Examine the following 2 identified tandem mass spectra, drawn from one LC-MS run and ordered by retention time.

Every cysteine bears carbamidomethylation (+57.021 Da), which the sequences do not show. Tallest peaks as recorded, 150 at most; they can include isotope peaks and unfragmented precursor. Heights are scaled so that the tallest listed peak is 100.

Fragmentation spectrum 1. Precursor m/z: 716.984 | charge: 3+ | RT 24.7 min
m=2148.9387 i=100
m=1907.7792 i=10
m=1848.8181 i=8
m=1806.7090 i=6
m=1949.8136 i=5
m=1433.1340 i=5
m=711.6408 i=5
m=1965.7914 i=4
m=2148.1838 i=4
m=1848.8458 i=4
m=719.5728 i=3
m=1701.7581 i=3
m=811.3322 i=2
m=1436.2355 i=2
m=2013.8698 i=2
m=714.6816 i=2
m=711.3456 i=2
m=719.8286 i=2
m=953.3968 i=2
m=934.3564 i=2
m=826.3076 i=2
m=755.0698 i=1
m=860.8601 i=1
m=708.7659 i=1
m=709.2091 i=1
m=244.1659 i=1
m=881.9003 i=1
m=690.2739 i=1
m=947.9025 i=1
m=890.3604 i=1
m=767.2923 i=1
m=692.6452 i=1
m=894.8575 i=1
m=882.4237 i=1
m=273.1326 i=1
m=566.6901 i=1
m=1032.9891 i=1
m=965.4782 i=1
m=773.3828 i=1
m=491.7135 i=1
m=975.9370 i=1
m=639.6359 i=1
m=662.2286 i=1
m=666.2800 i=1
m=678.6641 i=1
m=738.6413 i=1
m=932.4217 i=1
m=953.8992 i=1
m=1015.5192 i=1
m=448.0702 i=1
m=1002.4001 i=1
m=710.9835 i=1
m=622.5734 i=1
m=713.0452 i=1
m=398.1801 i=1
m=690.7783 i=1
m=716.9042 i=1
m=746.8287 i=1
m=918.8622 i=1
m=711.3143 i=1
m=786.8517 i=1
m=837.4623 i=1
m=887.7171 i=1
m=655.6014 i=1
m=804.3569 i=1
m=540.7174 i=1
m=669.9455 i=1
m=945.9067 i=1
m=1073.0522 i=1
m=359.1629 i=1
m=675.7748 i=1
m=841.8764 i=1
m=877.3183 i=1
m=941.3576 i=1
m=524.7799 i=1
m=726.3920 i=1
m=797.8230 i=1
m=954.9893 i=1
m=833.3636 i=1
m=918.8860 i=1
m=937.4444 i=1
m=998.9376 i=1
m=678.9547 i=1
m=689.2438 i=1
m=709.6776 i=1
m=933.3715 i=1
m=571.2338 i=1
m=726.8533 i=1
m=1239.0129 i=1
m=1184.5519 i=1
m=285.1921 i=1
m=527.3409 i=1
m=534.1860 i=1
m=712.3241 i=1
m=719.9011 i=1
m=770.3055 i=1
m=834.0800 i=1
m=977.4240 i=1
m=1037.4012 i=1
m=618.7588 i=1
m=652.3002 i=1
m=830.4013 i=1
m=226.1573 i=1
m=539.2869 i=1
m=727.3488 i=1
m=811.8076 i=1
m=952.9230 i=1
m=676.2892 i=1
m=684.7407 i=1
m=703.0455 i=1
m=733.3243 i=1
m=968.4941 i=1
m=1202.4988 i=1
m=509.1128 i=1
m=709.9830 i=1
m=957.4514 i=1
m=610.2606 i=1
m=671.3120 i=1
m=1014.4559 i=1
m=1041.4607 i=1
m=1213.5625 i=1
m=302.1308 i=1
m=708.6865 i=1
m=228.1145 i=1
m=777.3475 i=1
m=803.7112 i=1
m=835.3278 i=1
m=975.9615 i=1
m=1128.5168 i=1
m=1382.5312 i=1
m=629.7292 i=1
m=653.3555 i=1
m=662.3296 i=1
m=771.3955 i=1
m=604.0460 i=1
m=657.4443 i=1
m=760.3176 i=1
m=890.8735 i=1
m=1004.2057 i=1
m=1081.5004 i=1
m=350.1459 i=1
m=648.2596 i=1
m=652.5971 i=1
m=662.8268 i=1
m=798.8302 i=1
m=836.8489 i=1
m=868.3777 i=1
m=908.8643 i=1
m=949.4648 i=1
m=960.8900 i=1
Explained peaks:
244.1659 y2 +PK
771.3955 y8
965.4782 y10 +GH
662.3296 y13++ +PNF
1701.7581 y16 +MSC
1848.8181 y17 +F
666.2800 b5
826.3076 b6 +C
1037.4012 b8 +PN
811.3322 b14++
1806.7090 b16 +AN
953.3968 b17++ +V
226.1573 y2-H2O
733.3243 y14-H2O++
777.3475 y15-NH3++
648.2596 b5-H2O
894.8575 b16-H2O++
273.1326 a2
710.9835 precursor-H2O+++
2148.9387 precursor
662.8268 y13++ isotope
711.3143 precursor-H2O+++ isotope
953.8992 b17++ isotope
Leading candidate: HYFMSCPNFGHGGEANVPK [very likely]
Mods: only the fixed ones
Explained intensity: 50%
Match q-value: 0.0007
Protein match: Hemopexin (hpxb, A0A8C7SZC7)

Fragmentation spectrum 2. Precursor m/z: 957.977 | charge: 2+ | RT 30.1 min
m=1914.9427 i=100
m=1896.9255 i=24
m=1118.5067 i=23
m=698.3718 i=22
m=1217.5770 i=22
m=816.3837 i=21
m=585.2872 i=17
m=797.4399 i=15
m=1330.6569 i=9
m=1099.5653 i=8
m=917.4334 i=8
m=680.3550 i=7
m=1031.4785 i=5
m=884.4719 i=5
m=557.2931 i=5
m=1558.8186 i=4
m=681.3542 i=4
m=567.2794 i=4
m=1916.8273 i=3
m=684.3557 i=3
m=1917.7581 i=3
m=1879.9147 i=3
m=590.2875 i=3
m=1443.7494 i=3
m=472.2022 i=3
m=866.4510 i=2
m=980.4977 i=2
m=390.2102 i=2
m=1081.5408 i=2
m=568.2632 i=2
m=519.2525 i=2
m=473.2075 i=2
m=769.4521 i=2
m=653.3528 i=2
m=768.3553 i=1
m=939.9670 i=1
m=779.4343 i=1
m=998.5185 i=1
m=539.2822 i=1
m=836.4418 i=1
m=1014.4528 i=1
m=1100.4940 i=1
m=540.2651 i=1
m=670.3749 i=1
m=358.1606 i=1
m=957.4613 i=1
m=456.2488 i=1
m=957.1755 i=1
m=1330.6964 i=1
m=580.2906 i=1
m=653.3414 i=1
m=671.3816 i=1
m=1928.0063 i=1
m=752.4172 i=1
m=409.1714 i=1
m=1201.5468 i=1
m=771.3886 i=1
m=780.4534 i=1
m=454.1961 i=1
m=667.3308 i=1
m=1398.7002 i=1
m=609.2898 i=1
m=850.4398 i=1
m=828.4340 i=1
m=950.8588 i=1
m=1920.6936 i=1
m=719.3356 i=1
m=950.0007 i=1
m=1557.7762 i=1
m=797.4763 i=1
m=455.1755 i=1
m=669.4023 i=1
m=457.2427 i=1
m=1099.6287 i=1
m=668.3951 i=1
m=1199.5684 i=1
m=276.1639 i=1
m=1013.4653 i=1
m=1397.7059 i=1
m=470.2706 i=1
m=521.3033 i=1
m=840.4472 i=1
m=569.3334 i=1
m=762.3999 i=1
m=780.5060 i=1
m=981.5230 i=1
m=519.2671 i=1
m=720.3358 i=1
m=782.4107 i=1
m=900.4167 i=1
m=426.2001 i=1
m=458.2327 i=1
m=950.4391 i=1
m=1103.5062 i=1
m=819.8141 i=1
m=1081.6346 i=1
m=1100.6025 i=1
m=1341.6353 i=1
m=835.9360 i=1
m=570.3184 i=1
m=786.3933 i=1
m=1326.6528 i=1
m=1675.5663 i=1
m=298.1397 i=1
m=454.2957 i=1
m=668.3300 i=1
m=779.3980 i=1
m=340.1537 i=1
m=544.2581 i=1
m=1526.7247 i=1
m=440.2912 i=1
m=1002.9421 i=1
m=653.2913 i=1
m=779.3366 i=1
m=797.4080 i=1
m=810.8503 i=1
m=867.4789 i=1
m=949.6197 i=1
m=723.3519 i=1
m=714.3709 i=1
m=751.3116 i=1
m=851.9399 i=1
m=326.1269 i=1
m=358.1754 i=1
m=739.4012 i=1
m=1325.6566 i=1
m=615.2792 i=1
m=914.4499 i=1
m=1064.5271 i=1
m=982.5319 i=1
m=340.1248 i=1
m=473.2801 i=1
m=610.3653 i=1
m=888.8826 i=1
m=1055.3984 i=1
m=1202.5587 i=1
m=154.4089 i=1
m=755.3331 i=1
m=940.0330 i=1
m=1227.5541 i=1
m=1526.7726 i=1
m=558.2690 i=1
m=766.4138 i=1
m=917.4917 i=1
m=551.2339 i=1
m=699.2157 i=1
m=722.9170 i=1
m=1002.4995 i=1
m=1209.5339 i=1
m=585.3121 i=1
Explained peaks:
276.1639 y2 +TR
390.2102 y3 +N
519.2525 y4 +E
590.2875 y5 +A
719.3356 y6 +E
816.3837 y7 +P
917.4334 y8 +T
1031.4785 y9 +N
1118.5067 y10 +S
1217.5770 y11 +V
609.2898 y11++
1330.6569 y12 +I
1443.7494 y13 +L
1557.7762 y14 +N
779.3980 y14++
835.9360 y15++ +I
358.1606 b3 +EDI
472.2022 b4 +N
585.2872 b5 +L
698.3718 b6 +I
797.4399 b7 +V
884.4719 b8 +S
998.5185 b9 +N
1099.5653 b10 +T
1325.6566 b12 +PE
1013.4653 y9-H2O
1014.4528 y9-NH3
1100.4940 y10-H2O
1199.5684 y11-H2O
340.1537 b3-H2O
454.1961 b4-H2O
455.1755 b4-NH3
567.2794 b5-H2O
568.2632 b5-NH3
680.3550 b6-H2O
779.4343 b7-H2O
980.4977 b9-H2O
557.2931 a5
670.3749 a6
1914.9427 precursor
298.1397 int. PEA
456.2488 int. DINL
671.3816 a6 isotope
681.3542 b6-H2O isotope
720.3358 y6 isotope
1326.6528 b12 isotope
Leading candidate: EDINLIVSNTPEAENTR [near certain]
Mods: none
Explained intensity: 77%
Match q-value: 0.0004
Protein match: Alpha-2-macroglobulin-like (LOC118936592, A0A8C7WD40)

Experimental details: Sample details: organism: Oncorhynchus mykiss. Peptides were produced with trypsin as the protease. Run on timsTOF Pro.